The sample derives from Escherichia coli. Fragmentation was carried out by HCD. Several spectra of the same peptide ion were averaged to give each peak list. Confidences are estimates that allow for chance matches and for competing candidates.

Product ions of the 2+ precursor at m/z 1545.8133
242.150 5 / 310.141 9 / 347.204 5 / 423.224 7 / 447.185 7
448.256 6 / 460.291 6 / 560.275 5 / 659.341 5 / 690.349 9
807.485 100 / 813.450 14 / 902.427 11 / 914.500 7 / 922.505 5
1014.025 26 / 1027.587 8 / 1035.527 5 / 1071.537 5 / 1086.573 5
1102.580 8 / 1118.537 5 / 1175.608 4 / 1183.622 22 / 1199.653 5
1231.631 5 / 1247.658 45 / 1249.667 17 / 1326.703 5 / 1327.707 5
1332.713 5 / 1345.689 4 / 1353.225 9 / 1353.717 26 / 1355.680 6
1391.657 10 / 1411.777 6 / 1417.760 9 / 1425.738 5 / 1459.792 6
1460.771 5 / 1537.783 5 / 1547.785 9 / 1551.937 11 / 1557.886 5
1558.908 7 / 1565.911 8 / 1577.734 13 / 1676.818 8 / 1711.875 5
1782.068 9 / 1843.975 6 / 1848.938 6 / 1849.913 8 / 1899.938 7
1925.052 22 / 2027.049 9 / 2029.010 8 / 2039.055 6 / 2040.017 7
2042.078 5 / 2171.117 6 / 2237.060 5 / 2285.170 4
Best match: ASVGAPPDILGPLGQNWGLPPMDPHIITAR, probability 60%; or anything else, probability 40%
Fragment matches:
y3: 347.204
y4: 460.291
y7: 807.485
y8: 922.505
y11: 1247.658
y13: 1417.760
y25 2+: 1353.225
b19: 1843.975
y9-H2O: 1035.527
internal-PPD: 310.141
internal-PPDI: 423.224
y25 2+ iso1: 1353.717